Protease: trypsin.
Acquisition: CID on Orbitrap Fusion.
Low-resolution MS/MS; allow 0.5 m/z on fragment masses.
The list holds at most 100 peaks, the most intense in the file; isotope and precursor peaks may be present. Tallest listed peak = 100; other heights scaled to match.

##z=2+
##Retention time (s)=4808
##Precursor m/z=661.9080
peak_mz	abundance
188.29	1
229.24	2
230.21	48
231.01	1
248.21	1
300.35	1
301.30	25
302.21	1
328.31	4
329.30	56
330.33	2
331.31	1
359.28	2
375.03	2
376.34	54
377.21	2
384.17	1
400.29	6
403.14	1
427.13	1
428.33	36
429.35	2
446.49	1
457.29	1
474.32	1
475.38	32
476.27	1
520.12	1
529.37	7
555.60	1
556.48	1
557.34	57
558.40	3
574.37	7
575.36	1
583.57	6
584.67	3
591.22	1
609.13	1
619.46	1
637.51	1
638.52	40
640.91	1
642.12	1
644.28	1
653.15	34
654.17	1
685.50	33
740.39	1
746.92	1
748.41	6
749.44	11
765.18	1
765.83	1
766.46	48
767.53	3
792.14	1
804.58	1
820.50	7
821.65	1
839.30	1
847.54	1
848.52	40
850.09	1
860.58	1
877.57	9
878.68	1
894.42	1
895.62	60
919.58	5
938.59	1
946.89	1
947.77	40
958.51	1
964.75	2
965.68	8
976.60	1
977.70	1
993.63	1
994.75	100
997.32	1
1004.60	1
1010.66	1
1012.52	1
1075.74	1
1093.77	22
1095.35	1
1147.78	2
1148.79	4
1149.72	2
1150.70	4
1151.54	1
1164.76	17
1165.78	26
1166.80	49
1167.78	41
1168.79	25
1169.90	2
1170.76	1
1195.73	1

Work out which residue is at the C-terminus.
K, lysine.

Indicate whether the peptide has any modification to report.
Yes. Modification list: a TMT 6/10/11-plex tag on the N-terminus and a TMT 6/10/11-plex tag on K7.

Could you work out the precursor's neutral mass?
The m/z less the proton mass (1.00728), all multiplied by 2, is 1321.801 Da.

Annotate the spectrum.
376.34 (y1), 475.38 (y2), 638.52 (y3), 766.46 (y4), 895.62 (y5), 994.75 (y6), 329.30 (b1), 428.33 (b2), 557.34 (b3), 685.50 (b4), 848.52 (b5), 359.28 (y1-NH3), 749.44 (y4-NH3), 877.57 (y5-H2O), 301.30 (a1), 400.29 (a2), 529.37 (a3), 820.50 (a5), 919.58 (a6), 653.15 (precursor-H2O++), 377.21 (y1 M+1), 429.35 (b2 M+1), 476.27 (y2 M+1), 558.40 (b3 M+1), 767.53 (y4 M+1), 878.68 (y5-H2O M+1)

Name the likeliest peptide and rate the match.
[TMT6plex]-VVEQYVK[TMT6plex]
Conf.: 0.99
Runners-up: none

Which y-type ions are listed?
y1, y2, y3, y4, y5 and y6.

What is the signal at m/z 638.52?
The peak at m/z 638.52 belongs to y3, i.e. the last 3 residues (YVK), charge 1+.

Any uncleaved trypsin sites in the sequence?
Missed sites: 0.